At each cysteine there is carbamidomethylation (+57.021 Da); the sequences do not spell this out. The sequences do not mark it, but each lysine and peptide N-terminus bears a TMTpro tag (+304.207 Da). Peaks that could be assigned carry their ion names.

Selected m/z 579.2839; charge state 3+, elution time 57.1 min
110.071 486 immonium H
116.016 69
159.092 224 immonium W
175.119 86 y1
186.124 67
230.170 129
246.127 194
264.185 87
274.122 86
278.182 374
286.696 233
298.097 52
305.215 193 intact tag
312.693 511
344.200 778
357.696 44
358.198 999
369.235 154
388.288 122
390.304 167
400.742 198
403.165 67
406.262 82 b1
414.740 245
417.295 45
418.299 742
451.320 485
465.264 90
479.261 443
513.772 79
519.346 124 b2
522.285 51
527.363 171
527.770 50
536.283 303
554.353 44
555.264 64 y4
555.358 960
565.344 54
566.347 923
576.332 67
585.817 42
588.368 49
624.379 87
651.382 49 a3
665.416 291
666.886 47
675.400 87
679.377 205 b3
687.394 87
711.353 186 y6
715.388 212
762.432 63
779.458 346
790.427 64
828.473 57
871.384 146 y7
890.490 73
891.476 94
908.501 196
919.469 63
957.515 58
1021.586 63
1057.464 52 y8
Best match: TLCWCGVQHDR - 0.90
Formula: C67[13C]7H115N21[15N]2O21S2
Monoisotopic mass: 1734.8255 Da
Matched intensity: 15%
Backbone bonds with an ion: 7 of 10
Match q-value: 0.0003
From protein: Sodium-coupled monocarboxylate transporter 2 (Slc5a12, Q49B93)
Position in protein: 555-565
Taxon: Mus musculus
Precursor neutral mass: 1734.830 Da

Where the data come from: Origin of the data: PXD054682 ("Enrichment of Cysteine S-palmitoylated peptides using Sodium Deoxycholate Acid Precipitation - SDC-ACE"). The study covers Acyrthosiphon pisum and Mus musculus. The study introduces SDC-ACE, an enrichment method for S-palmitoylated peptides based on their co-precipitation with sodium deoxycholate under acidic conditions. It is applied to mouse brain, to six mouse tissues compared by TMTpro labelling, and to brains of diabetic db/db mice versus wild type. Experimental condition: material: tissue membrane protein fraction (pooled TMT mix of six tissues); tmt channels: kidney, heart, brain, liver, brown adipose tissue, white adipose tissue (2 replicates each), tissue mixture; extract: SDC-ACE enriched de-palmitoylated peptides; method: TMTpro labelling, high pH RP fractionation, Orbitrap Exploris 480, HCD; fraction: high pH fraction 05. The digestion used trypsin. Fragmentation was carried out by HCD.